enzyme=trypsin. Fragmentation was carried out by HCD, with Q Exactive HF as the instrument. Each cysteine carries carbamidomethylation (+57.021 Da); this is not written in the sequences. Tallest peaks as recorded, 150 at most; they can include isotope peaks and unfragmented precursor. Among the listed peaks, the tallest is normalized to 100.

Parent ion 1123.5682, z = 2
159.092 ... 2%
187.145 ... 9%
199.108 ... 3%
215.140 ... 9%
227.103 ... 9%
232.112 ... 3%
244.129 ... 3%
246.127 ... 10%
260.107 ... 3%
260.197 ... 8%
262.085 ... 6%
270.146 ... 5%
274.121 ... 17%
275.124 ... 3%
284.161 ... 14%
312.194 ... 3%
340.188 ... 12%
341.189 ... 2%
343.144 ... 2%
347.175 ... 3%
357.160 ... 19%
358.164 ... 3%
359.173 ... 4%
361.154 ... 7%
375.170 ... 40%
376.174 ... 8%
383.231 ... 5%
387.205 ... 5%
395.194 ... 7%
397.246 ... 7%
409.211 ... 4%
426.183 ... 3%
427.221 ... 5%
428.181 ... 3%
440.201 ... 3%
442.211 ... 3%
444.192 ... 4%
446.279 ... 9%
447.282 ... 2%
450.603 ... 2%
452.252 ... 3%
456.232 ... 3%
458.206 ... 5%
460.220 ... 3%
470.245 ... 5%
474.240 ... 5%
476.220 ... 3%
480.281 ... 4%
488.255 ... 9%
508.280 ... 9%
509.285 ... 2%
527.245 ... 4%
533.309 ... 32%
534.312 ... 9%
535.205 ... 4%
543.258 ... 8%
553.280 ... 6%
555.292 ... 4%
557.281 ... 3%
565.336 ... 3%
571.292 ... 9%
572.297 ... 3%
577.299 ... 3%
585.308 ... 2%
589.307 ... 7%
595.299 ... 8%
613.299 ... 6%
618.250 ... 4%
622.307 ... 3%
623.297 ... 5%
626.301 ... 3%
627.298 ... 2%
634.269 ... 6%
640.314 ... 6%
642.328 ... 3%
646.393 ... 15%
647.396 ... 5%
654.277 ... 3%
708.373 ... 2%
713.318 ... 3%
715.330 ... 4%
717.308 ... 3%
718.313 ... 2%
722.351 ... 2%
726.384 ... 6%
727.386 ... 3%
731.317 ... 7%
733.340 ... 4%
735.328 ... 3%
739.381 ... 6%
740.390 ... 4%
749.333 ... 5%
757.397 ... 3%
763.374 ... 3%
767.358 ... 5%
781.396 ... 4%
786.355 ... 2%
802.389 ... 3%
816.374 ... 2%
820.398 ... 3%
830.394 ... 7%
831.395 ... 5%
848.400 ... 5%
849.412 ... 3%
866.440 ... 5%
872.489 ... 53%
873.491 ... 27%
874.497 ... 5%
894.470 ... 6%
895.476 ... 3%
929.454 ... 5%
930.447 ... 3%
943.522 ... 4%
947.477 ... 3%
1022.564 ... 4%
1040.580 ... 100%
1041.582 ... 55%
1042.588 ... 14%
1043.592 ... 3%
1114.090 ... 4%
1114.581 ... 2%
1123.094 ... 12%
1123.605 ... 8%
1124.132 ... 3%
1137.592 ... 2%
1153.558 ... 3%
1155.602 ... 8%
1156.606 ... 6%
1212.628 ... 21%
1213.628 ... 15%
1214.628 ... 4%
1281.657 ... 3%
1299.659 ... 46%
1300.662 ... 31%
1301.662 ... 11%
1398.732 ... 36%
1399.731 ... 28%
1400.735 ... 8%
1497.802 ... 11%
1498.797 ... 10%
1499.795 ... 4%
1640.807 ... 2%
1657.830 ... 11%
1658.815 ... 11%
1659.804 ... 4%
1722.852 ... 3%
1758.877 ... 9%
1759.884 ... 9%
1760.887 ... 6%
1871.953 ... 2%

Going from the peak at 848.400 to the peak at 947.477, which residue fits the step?
Difference 99.077, in line with valine (V) (residue mass 99.068).

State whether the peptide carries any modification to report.
No, nothing to report.

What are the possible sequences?
* TLCLTCVVSGDPAPEISWLK, 0.99

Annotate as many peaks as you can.
imm. W: 159.092
a2: 187.145
PE-CO internal: 199.108
b2: 215.140
PE internal: 227.103
CV-CO internal: 232.112
VSG internal: 244.129
LC-CO internal: 246.127
CV internal: 260.107
y2: 260.197
TC internal: 262.085
LC internal: 274.121
LC internal 13C: 275.124
PEI internal: 340.188
PEI internal 13C: 341.189
TCV-H2O internal: 343.144
a3: 347.175
b3-H2O: 357.160
b3-H2O 13C: 358.164
CVV internal: 359.173
TCV internal: 361.154
b3: 375.170
b3 13C: 376.174
LCL internal: 387.205
PAPE internal: 395.194
PEIS internal: 427.221
y3: 446.279
y3 13C: 447.282
TCVV internal: 460.220
b4-H2O: 470.245
LTCV internal: 474.240
b4: 488.255
PAPEI internal: 508.280
PAPEI internal 13C: 509.285
y4: 533.309
y4 13C: 534.312
CLTC internal: 535.205
b5-H2O: 571.292
b5-H2O 13C: 572.297
b5: 589.307
PEISW internal: 613.299
y5: 646.393
y5 13C: 647.396
PEISWL internal: 726.384
PEISWL internal 13C: 727.386
b6-H2O: 731.317
b6: 749.333
b7-H2O: 830.394
b7-H2O 13C: 831.395
b7: 848.400
y7: 872.489
y7 13C: 873.491
y7 13C2: 874.497
b8-H2O: 929.454
y8: 943.522
b8: 947.477
y9-H2O: 1022.564
y9: 1040.580
y9 13C: 1041.582
y9 13C2: 1042.588
y9 13C3: 1043.592
y10-H2O: 1137.592
y10: 1155.602
y10 13C: 1156.606
y11: 1212.628
y11 13C: 1213.628
y11 13C2: 1214.628
y12-H2O: 1281.657
y12: 1299.659
y12 13C: 1300.662
y12 13C2: 1301.662
y13: 1398.732
y13 13C: 1399.731
y13 13C2: 1400.735
y14: 1497.802
y14 13C: 1498.797
y14 13C2: 1499.795
y15-NH3: 1640.807
y15: 1657.830
y16: 1758.877
y16 13C: 1759.884
y16 13C2: 1760.887
y17: 1871.953

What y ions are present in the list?
y2, y3, y4, y5, y7, y8, y9, y10, y11, y12, y13, y14, y15, y16 and y17.